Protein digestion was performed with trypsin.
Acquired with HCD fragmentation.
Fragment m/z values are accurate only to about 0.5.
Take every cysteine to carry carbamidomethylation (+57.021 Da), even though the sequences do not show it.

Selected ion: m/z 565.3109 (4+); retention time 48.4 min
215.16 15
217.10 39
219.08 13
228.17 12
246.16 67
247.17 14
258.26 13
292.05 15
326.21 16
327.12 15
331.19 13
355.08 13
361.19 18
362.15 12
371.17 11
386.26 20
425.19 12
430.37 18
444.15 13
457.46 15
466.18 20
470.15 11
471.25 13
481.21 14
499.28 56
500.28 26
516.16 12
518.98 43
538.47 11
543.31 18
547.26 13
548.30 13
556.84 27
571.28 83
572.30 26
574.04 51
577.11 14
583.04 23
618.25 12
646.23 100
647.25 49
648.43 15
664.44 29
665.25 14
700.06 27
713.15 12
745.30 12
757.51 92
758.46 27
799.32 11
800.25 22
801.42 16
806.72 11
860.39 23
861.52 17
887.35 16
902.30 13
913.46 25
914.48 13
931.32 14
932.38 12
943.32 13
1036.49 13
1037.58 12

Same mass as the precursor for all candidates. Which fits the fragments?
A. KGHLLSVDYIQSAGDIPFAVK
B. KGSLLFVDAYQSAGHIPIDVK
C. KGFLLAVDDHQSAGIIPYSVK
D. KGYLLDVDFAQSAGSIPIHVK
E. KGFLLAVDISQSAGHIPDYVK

B fits best. Matched b and y ions per candidate: 4 for A, 19 for B, 3 for C, 1 for D and 3 for E.

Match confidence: 0.99
Annotated peaks:
228.17 → y2-H2O
246.16 → y2
361.19 → y3
386.26 → b4
471.25 → a5
499.28 → b5
518.98 → y10++
571.28 → y5
572.30 → y5 isotope
583.04 → y11++
646.23 → b6 or b12-H2O++
664.44 → y12++
700.06 → y13++
757.51 → y14++
860.39 → b8 or y8-H2O
913.46 → b9-H2O
1036.49 → y10